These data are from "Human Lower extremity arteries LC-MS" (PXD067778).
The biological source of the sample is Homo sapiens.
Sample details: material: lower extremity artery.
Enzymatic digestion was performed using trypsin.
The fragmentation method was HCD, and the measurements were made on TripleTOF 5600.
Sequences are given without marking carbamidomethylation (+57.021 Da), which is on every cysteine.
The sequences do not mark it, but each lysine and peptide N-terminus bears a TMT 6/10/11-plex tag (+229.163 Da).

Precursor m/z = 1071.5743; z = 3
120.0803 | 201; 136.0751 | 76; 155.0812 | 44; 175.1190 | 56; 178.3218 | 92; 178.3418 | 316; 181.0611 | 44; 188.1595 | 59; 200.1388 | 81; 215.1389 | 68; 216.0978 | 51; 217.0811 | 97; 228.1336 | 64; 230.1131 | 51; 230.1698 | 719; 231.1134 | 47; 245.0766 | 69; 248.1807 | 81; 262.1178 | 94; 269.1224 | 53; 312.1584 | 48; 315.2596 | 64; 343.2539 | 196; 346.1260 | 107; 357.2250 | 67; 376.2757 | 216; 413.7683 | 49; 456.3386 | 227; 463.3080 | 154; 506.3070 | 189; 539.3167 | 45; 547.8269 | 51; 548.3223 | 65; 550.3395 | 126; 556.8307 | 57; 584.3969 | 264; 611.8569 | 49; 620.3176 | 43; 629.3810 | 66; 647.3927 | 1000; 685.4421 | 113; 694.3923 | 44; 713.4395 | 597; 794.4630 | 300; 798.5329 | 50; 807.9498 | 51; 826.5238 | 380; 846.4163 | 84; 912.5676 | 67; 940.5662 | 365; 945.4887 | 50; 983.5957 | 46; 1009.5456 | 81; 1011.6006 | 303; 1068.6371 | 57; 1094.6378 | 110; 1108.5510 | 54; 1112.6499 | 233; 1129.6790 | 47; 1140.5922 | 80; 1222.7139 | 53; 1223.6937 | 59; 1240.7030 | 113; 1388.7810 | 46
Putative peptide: LLQELNATQFNITDEIMSQFPSSK - very strong
Chemical formula: C137[13C]8H232N32[15N]2O45S; Theoretical neutral mass: 3211.6841 Da; Precursor mass error: +5.3 ppm; Explained intensity: 77%; Cleavages seen: 16 of 23; From protein: Transforming growth factor beta-1-induced transcript 1 protein (TGFB1I1, O43294); Protein positions: 96-119; Order taken from the database: F10-I16, S18-Q19
What each peak is:
- 120.0803: immonium F
- 200.1388: internal LN-CO
- 215.1389: internal IT
- 216.0978: internal SQ
- 217.0811: internal TD
- 228.1336: internal LN
- 230.1131: internal TQ
- 230.1698: intact tag
- 245.0766: internal DE
- 262.1178: internal FN
- 315.2596: a1
- 343.2539: b1
- 346.1260: internal TDE
- 376.2757: y1
- 456.3386: b2
- 463.3080: y2
- 550.3395: y3
- 584.3969: b3
- 629.3810: y4-H2O
- 647.3927: y4
- 685.4421: a4
- 713.4395: b4
- 794.4630: y5
- 798.5329: a5
- 826.5238: b5
- 912.5676: a6
- 940.5662: b6
- 1009.5456: y7
- 1011.6006: b7
- 1094.6378: b8-H2O
- 1112.6499: b8
- 1140.5922: y8
- 1223.6937: b9-NH3
- 1240.7030: b9